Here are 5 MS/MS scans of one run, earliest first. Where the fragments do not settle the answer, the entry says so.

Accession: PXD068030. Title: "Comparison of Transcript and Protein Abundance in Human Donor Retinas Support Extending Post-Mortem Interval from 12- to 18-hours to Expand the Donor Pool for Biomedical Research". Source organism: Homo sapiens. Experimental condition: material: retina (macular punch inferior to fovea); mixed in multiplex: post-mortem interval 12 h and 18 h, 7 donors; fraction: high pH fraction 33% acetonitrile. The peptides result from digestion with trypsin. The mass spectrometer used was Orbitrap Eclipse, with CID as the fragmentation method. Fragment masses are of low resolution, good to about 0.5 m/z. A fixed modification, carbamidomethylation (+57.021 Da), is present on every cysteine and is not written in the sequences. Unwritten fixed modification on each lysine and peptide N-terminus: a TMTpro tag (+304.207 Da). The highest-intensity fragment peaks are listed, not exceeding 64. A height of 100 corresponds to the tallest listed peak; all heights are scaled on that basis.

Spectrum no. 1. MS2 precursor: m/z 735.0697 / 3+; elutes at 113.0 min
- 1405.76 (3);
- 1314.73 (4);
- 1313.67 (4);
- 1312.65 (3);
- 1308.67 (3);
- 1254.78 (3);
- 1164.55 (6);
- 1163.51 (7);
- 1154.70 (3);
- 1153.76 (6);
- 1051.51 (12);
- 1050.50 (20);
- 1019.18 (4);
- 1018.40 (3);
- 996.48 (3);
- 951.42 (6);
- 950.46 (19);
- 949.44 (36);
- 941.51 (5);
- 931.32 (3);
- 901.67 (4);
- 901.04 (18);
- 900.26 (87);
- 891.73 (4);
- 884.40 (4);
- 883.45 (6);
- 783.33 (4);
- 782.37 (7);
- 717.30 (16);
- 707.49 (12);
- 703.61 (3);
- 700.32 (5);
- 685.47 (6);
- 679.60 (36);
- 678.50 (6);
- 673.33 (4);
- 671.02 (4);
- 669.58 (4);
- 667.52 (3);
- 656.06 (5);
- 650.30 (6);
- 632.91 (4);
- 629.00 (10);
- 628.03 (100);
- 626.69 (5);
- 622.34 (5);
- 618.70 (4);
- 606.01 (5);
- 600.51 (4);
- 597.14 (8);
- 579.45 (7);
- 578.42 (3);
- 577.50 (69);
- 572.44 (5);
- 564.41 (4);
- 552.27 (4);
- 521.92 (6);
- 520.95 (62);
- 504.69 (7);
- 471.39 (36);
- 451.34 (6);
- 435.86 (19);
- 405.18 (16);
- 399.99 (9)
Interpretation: QPIGVAAVITPWNFPSAM
Confidence in the match: fairly confident
Could also be: none in contention
Molecular formula: C97[13C]7H160N22[15N]2O26S
Observed mass: 2202.187 Da
Peak assignments:
- 1405.76 (3) ?;
- 1314.73 (4) ?;
- 1313.67 (4) ?;
- 1312.65 (3) ?;
- 1308.67 (3) ?;
- 1254.78 (3) b10;
- 1164.55 (6) y10 M+1;
- 1163.51 (7) y10;
- 1154.70 (3) b9 M+1;
- 1153.76 (6) b9;
- 1051.51 (12) y9 M+1;
- 1050.50 (20) y9;
- 1019.18 (4) ?;
- 1018.40 (3) ?;
- 996.48 (3) ?;
- 951.42 (6) ?;
- 950.46 (19) y8 M+1;
- 949.44 (36) y8;
- 941.51 (5) b7;
- 931.32 (3) y8-18;
- 901.67 (4) ?;
- 901.04 (18) ?;
- 900.26 (87) b14^2+;
- 891.73 (4) ?;
- 884.40 (4) ?;
- 883.45 (6) ?;
- 783.33 (4) ?;
- 782.37 (7) ?;
- 717.30 (16) ?;
- 707.49 (12) ?;
- 703.61 (3) ?;
- 700.32 (5) b4;
- 685.47 (6) ?;
- 679.60 (36) ?;
- 678.50 (6) ?;
- 673.33 (4) ?;
- 671.02 (4) ?;
- 669.58 (4) ?;
- 667.52 (3) ?;
- 656.06 (5) ?;
- 650.30 (6) ?;
- 632.91 (4) ?;
- 629.00 (10) ?;
- 628.03 (100) b10^2+;
- 626.69 (5) ?;
- 622.34 (5) ?;
- 618.70 (4) ?;
- 606.01 (5) ?;
- 600.51 (4) ?;
- 597.14 (8) ?;
- 579.45 (7) ?;
- 578.42 (3) ?;
- 577.50 (69) b9^2+;
- 572.44 (5) ?;
- 564.41 (4) ?;
- 552.27 (4) y5;
- 521.92 (6) ?;
- 520.95 (62) b8^2+;
- 504.69 (7) ?;
- 471.39 (36) b7^2+;
- 451.34 (6) ?;
- 435.86 (19) b6^2+;
- 405.18 (16) y4;
- 399.99 (9) ?

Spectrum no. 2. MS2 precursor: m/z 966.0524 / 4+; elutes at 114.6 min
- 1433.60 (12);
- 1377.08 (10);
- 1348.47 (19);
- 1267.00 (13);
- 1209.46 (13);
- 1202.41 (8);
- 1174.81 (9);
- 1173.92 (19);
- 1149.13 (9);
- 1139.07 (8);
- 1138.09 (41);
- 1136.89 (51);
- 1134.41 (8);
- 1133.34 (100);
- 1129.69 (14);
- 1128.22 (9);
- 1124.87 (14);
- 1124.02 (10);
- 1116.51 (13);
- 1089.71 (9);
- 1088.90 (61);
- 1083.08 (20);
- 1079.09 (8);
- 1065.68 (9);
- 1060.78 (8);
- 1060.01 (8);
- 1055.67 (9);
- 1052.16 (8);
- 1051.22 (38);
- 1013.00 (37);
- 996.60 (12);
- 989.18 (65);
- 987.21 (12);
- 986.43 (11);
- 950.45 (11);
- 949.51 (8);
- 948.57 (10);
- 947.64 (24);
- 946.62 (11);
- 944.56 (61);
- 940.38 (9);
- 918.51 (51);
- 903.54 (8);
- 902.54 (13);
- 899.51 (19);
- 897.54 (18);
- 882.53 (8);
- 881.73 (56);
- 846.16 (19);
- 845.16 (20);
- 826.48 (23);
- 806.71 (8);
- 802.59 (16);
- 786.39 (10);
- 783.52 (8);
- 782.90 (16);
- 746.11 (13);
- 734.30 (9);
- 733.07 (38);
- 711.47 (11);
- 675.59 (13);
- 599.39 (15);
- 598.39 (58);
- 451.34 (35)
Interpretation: TIVAIN(deam)KDPEAPIFQVADYGIVADLFK
Confidence in the match: fairly confident
Could also be: none in contention
Molecular formula: C162[13C]21H289N33[15N]6O50
Observed mass: 3860.180 Da
Peak assignments:
- 1433.60 (12) b21^2+;
- 1377.08 (10) b20^2+;
- 1348.47 (19) b19^2+;
- 1267.00 (13) b18^2+;
- 1209.46 (13) b17^2+;
- 1202.41 (8) ?;
- 1174.81 (9) ?;
- 1173.92 (19) b16^2+;
- 1149.13 (9) ?;
- 1139.07 (8) ?;
- 1138.09 (41) ?;
- 1136.89 (51) ?;
- 1134.41 (8) ?;
- 1133.34 (100) ?;
- 1129.69 (14) ?;
- 1128.22 (9) ?;
- 1124.87 (14) ?;
- 1124.02 (10) b15^2+;
- 1116.51 (13) ?;
- 1089.71 (9) ?;
- 1088.90 (61) ?;
- 1083.08 (20) ?;
- 1079.09 (8) ?;
- 1065.68 (9) ?;
- 1060.78 (8) ?;
- 1060.01 (8) b14^2+;
- 1055.67 (9) ?;
- 1052.16 (8) ?;
- 1051.22 (38) ?;
- 1013.00 (37) ?;
- 996.60 (12) y6;
- 989.18 (65) ?;
- 987.21 (12) ?;
- 986.43 (11) ?;
- 950.45 (11) ?;
- 949.51 (8) ?;
- 948.57 (10) ?;
- 947.64 (24) ?;
- 946.62 (11) ?;
- 944.56 (61) ?;
- 940.38 (9) ?;
- 918.51 (51) ?;
- 903.54 (8) ?;
- 902.54 (13) ?;
- 899.51 (19) b6-18;
- 897.54 (18) y5;
- 882.53 (8) ?;
- 881.73 (56) b11^2+;
- 846.16 (19) ?;
- 845.16 (20) ?;
- 826.48 (23) y4;
- 806.71 (8) ?;
- 802.59 (16) b5;
- 786.39 (10) ?;
- 783.52 (8) ?;
- 782.90 (16) ?;
- 746.11 (13) ?;
- 734.30 (9) ?;
- 733.07 (38) b8^2+;
- 711.47 (11) y3;
- 675.59 (13) b7^2+;
- 599.39 (15) y2 M+1;
- 598.39 (58) y2;
- 451.34 (35) y1

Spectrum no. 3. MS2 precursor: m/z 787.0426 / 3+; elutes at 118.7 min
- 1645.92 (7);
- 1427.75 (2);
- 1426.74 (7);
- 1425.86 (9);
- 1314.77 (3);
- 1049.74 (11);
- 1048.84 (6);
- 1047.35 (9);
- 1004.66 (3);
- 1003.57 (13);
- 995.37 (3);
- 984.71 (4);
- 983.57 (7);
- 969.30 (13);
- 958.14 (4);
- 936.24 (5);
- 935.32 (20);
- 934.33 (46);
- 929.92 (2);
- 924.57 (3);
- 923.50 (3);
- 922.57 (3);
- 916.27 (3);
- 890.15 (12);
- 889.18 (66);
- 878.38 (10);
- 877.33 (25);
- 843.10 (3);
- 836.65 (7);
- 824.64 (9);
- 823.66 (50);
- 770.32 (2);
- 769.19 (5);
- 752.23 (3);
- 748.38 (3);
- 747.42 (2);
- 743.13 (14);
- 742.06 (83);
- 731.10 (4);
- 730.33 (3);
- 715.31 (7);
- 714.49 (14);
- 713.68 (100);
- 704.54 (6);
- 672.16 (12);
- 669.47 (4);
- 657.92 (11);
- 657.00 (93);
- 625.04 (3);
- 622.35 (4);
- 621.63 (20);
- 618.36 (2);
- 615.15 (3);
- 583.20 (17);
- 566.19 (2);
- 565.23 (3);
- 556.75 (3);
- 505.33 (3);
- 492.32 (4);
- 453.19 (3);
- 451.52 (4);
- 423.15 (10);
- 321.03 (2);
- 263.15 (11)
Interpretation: TVLFAFEEAIGYMCCPF
Confidence in the match: confident
Could also be: none in contention
Molecular formula: C103[13C]7H160N20[15N]2O29S3
Observed mass: 2358.106 Da
Peak assignments:
- 1645.92 (7) b12;
- 1427.75 (2) ?;
- 1426.74 (7) b10 M+1;
- 1425.86 (9) b10;
- 1314.77 (3) ?;
- 1049.74 (11) ?;
- 1048.84 (6) ?;
- 1047.35 (9) y8;
- 1004.66 (3) ?;
- 1003.57 (13) ?;
- 995.37 (3) ?;
- 984.71 (4) b6 M+1;
- 983.57 (7) b6;
- 969.30 (13) b14^2+;
- 958.14 (4) ?;
- 936.24 (5) ?;
- 935.32 (20) y7 M+1;
- 934.33 (46) y7;
- 929.92 (2) ?;
- 924.57 (3) ?;
- 923.50 (3) ?;
- 922.57 (3) ?;
- 916.27 (3) y7-18;
- 890.15 (12) ?;
- 889.18 (66) b13^2+;
- 878.38 (10) y6 M+1;
- 877.33 (25) y6;
- 843.10 (3) ?;
- 836.65 (7) b5;
- 824.64 (9) ?;
- 823.66 (50) b12^2+;
- 770.32 (2) ?;
- 769.19 (5) ?;
- 752.23 (3) ?;
- 748.38 (3) ?;
- 747.42 (2) b4-18;
- 743.13 (14) ?;
- 742.06 (83) b11^2+;
- 731.10 (4) ?;
- 730.33 (3) ?;
- 715.31 (7) ?;
- 714.49 (14) ?;
- 713.68 (100) b10^2+;
- 704.54 (6) b10-18^2+;
- 672.16 (12) ?;
- 669.47 (4) ?;
- 657.92 (11) ?;
- 657.00 (93) b9^2+;
- 625.04 (3) ?;
- 622.35 (4) ?;
- 621.63 (20) b8^2+;
- 618.36 (2) b3;
- 615.15 (3) ?;
- 583.20 (17) y4;
- 566.19 (2) ?;
- 565.23 (3) y4-18;
- 556.75 (3) ?;
- 505.33 (3) b2;
- 492.32 (4) ?;
- 453.19 (3) ?;
- 451.52 (4) ?;
- 423.15 (10) y3;
- 321.03 (2) ?;
- 263.15 (11) y2

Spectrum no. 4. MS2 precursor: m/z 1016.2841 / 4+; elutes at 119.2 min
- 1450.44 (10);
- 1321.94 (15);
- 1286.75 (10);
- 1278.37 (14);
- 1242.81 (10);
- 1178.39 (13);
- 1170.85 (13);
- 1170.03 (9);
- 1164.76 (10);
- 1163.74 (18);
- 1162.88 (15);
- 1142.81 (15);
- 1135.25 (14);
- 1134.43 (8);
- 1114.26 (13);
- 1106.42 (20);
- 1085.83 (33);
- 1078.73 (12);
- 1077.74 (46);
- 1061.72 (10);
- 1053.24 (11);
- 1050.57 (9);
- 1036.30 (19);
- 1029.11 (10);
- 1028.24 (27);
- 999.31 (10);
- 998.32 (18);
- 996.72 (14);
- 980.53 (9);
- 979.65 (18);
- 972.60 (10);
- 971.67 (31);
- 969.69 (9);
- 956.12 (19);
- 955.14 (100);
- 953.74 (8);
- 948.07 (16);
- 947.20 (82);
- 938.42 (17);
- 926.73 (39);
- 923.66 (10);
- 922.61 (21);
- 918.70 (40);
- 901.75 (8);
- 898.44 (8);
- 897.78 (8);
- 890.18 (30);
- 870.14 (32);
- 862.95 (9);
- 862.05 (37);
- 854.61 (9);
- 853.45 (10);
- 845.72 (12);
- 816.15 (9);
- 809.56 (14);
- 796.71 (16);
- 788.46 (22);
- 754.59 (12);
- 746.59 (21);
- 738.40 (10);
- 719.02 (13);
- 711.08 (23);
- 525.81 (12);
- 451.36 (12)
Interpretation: unidentified
Observed mass: 4061.107 Da

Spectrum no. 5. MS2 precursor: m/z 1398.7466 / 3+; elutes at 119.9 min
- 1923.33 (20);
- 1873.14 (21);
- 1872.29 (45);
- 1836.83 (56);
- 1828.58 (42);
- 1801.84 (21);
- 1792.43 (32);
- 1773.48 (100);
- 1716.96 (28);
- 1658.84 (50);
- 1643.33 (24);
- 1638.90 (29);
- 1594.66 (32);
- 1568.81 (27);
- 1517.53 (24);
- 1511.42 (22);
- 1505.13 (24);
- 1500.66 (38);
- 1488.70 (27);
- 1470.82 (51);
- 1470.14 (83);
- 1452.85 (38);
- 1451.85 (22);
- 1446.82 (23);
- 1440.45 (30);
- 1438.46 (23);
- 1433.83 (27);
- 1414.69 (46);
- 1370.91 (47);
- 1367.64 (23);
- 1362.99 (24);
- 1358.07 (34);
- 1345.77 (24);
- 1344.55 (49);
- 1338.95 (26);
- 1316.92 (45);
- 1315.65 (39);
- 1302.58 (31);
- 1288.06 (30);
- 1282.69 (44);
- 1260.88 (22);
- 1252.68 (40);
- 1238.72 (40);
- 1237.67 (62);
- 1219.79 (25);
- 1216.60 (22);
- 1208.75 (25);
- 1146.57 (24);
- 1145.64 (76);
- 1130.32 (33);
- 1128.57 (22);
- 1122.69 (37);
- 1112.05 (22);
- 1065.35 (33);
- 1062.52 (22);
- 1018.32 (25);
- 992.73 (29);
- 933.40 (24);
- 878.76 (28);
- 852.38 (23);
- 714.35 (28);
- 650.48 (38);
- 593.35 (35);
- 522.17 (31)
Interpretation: YFVSSGSIAVNADSSVQLLAEEAVTLDMLDLGAAK as its M+1 isotope
Confidence in the match: leaning
Could also be: YFVSSGSIAVN(deam)ADSSVQLLAEEAVTLDMLDLGAAK [doubtful]
The extra dalton could be deamidation or an isotope peak.
Observed mass: 4193.218 Da (M+1 peak)
Peak assignments, taking the likeliest candidate:
- 1923.33 (20) ?;
- 1873.14 (21) ?;
- 1872.29 (45) b34^2+;
- 1836.83 (56) b33^2+;
- 1828.58 (42) ?;
- 1801.84 (21) ?;
- 1792.43 (32) ?;
- 1773.48 (100) ?;
- 1716.96 (28) ?;
- 1658.84 (50) b29^2+;
- 1643.33 (24) ?;
- 1638.90 (29) ?;
- 1594.66 (32) ?;
- 1568.81 (27) ?;
- 1517.53 (24) ?;
- 1511.42 (22) ?;
- 1505.13 (24) ?;
- 1500.66 (38) b12;
- 1488.70 (27) ?;
- 1470.82 (51) ?;
- 1470.14 (83) ?;
- 1452.85 (38) ?;
- 1451.85 (22) y11;
- 1446.82 (23) ?;
- 1440.45 (30) ?;
- 1438.46 (23) ?;
- 1433.83 (27) y11-18;
- 1414.69 (46) ?;
- 1370.91 (47) ?;
- 1367.64 (23) ?;
- 1362.99 (24) b24-18^2+;
- 1358.07 (34) ?;
- 1345.77 (24) ?;
- 1344.55 (49) ?;
- 1338.95 (26) ?;
- 1316.92 (45) ?;
- 1315.65 (39) b10;
- 1302.58 (31) ?;
- 1288.06 (30) ?;
- 1282.69 (44) ?;
- 1260.88 (22) ?;
- 1252.68 (40) ?;
- 1238.72 (40) y9 M+1;
- 1237.67 (62) y9;
- 1219.79 (25) ?;
- 1216.60 (22) b9;
- 1208.75 (25) ?;
- 1146.57 (24) b8 M+1;
- 1145.64 (76) b8;
- 1130.32 (33) ?;
- 1128.57 (22) b8-17;
- 1122.69 (37) y8;
- 1112.05 (22) ?;
- 1065.35 (33) b18^2+;
- 1062.52 (22) ?;
- 1018.32 (25) ?;
- 992.73 (29) ?;
- 933.40 (24) ?;
- 878.76 (28) ?;
- 852.38 (23) ?;
- 714.35 (28) b3;
- 650.48 (38) y4;
- 593.35 (35) y3;
- 522.17 (31) y2